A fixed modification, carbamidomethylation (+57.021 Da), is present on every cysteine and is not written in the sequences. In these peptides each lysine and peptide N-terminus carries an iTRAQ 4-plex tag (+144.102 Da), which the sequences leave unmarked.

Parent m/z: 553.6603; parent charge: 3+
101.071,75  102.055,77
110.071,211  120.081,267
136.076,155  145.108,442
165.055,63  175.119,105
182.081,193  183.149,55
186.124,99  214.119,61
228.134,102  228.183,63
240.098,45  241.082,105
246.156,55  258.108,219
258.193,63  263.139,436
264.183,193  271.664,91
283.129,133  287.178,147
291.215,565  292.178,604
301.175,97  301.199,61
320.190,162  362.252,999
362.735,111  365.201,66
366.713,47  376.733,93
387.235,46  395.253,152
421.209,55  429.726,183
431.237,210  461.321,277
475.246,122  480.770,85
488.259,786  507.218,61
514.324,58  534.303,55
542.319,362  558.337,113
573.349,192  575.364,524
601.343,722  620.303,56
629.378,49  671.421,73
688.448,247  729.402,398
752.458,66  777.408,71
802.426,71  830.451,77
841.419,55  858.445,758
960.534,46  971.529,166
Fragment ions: imm(Q) = 101.071, imm(E) = 102.055, whole tag = 145.108, int(NV-CO) = 186.124, int(NV) = 214.119, int(LN) = 228.134, int(QE-H2O) = 240.098, int(QE) = 258.108, y1+ = 291.215, y2+ = 362.252, b3+ = 431.237, y3+ = 461.321, b4+ = 488.259, y4-NH3+ = 558.337, a5+ = 573.349, y4+ = 575.364, b5+ = 601.343, y5-NH3+ = 671.421, y5+ = 688.448, b6+ = 729.402, a7+ = 830.451, b7-NH3+ = 841.419, b7+ = 858.445, b8+ = 971.529
Rank 1: SAQGIQELLNVAK
Estimated confidence: firm
PTMs: only the fixed ones
Theoretical neutral mass: 1657.9607 Da
Mass error: -1.0 ppm
Explained intensity: 59%
Bond coverage: 10 of 12
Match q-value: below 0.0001
Protein: Ectonucleoside triphosphate diphosphohydrolase 6 (Entpd6, Q3U0P5)
Species: Mus musculus
Observed mass: 1657.959 Da
Order taken from the database: S1-Q3

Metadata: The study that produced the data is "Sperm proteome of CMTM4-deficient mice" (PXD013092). The material is from Mus musculus. The protein sample was treated with trypsin for digestion. Spectra were acquired on Q Exactive.